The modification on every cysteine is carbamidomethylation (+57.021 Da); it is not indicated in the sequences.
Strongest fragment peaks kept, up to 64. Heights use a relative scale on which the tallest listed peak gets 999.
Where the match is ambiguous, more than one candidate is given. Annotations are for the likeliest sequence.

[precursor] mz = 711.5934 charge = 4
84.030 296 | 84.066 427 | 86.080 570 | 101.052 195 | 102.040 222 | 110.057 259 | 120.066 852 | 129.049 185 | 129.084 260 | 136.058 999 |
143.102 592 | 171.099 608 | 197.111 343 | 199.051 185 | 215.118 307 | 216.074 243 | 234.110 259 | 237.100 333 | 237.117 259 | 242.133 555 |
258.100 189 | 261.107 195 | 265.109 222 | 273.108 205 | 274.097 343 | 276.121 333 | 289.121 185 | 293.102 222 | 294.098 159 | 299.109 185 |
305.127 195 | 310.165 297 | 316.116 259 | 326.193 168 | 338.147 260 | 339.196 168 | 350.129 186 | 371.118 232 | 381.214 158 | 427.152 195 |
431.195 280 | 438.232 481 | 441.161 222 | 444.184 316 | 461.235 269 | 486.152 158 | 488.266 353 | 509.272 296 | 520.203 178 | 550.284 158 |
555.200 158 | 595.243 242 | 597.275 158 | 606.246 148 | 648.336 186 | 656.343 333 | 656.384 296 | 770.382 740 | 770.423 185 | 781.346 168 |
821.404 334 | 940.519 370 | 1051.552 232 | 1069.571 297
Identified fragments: 381.214 y3 +AYK, 438.232 y4 +G, 509.272 y5 +A, 656.343 y6 +F, 770.382 y7 +N
Proposed peptide: AVAITYTGDGGASQGDFYEGINFAGAYK, weak

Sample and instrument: Derived from Bacillus subtilis. Recorded for this sample: extract: phosphopeptide enrichment. Cleavage enzyme: trypsin. Recorded on TripleTOF 5600.